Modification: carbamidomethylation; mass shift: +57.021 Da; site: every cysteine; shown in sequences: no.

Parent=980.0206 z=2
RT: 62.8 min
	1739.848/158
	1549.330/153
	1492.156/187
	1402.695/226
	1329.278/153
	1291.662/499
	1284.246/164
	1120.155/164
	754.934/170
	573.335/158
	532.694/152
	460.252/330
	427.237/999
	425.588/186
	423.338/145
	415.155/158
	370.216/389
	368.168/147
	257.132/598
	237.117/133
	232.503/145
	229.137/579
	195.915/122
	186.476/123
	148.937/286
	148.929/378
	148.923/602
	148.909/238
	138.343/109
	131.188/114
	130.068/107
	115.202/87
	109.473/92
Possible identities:
1. [Delta:H(2)C(2)]-VMLGIQGGDVLNYINAQK, low
Peak identities: b4 at 427.237; b2 at 257.132; a2 at 229.137; y12 at 1291.662; b3 at 370.216; y4 at 460.252; y13-NH3 at 1402.695; y5 at 573.335

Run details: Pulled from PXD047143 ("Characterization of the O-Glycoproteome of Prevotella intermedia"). The sample was prepared from Prevotella intermedia ATCC 25611 = DSM 20706. The sample: strain: ATCC 25611. Cleavage enzyme: trypsin. Measured on Orbitrap Fusion Lumos.